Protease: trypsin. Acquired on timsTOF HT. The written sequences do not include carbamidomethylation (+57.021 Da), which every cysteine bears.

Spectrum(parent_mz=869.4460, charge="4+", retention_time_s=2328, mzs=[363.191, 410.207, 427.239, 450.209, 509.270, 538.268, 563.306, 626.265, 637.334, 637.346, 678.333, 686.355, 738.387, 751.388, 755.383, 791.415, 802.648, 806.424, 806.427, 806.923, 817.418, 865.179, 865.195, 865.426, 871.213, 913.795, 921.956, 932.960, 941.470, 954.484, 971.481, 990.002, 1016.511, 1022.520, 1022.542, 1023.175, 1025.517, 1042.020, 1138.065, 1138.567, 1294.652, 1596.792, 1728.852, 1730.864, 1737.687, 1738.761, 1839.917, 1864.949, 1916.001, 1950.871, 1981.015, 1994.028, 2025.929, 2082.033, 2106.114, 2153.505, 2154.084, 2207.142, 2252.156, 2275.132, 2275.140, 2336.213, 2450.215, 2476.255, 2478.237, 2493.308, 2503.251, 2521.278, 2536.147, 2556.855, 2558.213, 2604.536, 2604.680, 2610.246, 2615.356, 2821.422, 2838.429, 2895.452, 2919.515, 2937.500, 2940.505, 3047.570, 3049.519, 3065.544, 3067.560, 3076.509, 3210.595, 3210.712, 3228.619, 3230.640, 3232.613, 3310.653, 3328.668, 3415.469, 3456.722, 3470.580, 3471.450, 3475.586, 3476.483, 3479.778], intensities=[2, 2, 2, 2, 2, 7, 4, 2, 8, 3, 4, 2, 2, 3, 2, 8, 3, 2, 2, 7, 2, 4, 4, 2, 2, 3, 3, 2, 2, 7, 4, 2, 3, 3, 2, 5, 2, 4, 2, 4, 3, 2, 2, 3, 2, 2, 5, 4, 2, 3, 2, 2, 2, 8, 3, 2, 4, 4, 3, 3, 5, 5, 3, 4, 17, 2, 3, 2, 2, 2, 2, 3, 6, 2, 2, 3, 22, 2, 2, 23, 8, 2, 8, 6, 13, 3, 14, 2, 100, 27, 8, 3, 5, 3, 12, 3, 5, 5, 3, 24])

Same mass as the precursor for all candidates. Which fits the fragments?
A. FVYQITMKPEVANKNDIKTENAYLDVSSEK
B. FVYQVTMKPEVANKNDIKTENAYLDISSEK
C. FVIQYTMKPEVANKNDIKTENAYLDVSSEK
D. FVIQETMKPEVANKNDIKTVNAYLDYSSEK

Answer: B
Matches (b and y ions) = 10 for A, 30 for B, 5 for C and 3 for D.

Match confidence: 98%
Fragment matches: 363.191: y3; 563.306: y5; 678.333: y6; 791.415: y7; 954.484: y8; 1025.517: y9; 1839.917: y16; 2082.033: y18; 2252.156: y20; 751.388: y20³⁺; 2478.237: y22; 2838.429: y25; 2937.500: y26; 3065.544: y27; 1022.520: y27³⁺; 3228.619: y28; 410.207: b3; 538.268: b4; 637.334: b5; 738.387: b6; 1864.949: b16; 932.960: b16²⁺; 2106.114: b18; 2207.142: b19; 2336.213: b20; 2450.215: b21; 817.418: b21³⁺; 2521.278: b22; 971.481: b25³⁺; 3328.668: b29; 1294.652: y23-H2O²⁺; 2821.422: y25-NH3; 2919.515: y26-H2O; 3047.570: y27-H2O; 3210.595: y28-H2O; 2503.251: b22-H2O; 2895.452: b25-NH3; 3310.653: b29-H2O; 865.179: prec-NH3⁴⁺; 865.426: prec-NH3⁴⁺ 13C